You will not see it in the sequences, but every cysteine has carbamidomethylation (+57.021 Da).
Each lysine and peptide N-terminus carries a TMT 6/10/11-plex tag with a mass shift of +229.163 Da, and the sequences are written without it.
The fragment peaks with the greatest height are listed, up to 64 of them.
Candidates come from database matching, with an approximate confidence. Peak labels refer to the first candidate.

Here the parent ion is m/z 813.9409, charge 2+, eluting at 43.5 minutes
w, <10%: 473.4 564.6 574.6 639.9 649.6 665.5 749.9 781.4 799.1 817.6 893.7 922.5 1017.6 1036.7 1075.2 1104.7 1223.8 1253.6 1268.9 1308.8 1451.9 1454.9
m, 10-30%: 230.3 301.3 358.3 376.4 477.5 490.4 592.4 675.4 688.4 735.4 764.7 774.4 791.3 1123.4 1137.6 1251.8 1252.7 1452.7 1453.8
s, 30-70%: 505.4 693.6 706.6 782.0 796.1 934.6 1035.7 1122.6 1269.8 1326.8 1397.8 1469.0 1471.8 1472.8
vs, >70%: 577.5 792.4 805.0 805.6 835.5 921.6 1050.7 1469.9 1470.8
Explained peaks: 376.4 [y1+ +K], 490.4 [y2+ +N], 577.5 [y3+ +S], 706.6 [y4+ +E], 835.5 [y5+ +E], 934.6 [y6+ +V], 1035.7 [y7+ +T], 1122.6 [y8+ +S], 1269.8 [y9+ +F], 1326.8 [y10+ +G], 301.3 [b1+ +A], 358.3 [b2+ +G], 505.4 [b3+ +F], 592.4 [b4+ +S], 693.6 [b5+ +T], 792.4 [b6+ +V], 921.6 [b7+ +E], 1050.7 [b8+ +E], 1137.6 [b9+ +S], 473.4 [y2-NH3+], 817.6 [y5-H2O+], 1017.6 [y7-H2O+], 1104.7 [y8-H2O+], 1308.8 [y10-H2O+], 574.6 [b4-H2O+], 675.4 [b5-H2O+], 477.5 [a3+], 564.6 [a4+], 665.5 [a5+], 893.7 [a7+], 1223.8 [a10+], 1251.8 [b10+ or y9-H2O+], 805.0 [precursor-H2O++], 922.5 [b7+ 13C], 1036.7 [y7+ 13C]
Sequence: AGFSTVEESNK
Probability correct: 99%
Monoisotopic mass: 1625.8666 Da
Intensity explained: 61%
Bond coverage: 10 of 10
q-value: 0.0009
From protein: Methylmalonyl-CoA mutase, mitochondrial (Mmut, P16332)
Residues: 109-119
Observed mass: 1625.867 Da
Specificity: one end was not made by the enzyme

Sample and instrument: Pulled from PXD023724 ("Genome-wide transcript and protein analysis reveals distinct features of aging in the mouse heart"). Taxon: Mus musculus. Recorded for this sample: strain: Diversity Outbred; material: heart; mixed in run: 10 mice of ages 6, 12 and 18 months, both sexes. The proteins were cleaved with trypsin. MS instrument: Orbitrap Fusion | fragmentation: CID. Fragments were measured at unit resolution, so match them within 0.5 m/z.